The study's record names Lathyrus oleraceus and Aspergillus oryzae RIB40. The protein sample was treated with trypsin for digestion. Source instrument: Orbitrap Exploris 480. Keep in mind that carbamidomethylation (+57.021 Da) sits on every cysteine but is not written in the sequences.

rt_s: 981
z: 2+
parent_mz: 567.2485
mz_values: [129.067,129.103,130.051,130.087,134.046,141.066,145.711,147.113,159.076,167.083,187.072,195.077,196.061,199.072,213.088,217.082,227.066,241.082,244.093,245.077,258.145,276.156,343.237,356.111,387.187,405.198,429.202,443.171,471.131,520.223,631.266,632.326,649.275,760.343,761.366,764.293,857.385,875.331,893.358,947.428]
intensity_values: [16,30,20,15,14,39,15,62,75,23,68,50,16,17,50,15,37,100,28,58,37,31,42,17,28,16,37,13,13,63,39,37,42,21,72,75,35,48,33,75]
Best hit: GEGEESSDPVK, almost certain, 99%
Modified residues: none
Calculated mass: 1132.4884 Da
Precursor error: -5.3 ppm
Bond coverage: 6 of 10
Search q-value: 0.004
Source protein: 2,3-bisphosphoglycerate-independent phosphoglycerate mutase (AO090005001300, Q2UQD0)
Residues: 218-228
Taxon: Aspergillus oryzae
Observed mass: 1132.482 Da
Residues the ladder does not order: G1-E2, S6-D8, P9-V10
Annotated peaks: y1-H2O = 129.103; y1-NH3 = 130.087; y1 = 147.113; a2 = 159.076; b2 = 187.072; b3 = 244.093; y3 = 343.237; y6 = 632.326; y7 = 761.366; y9 = 947.428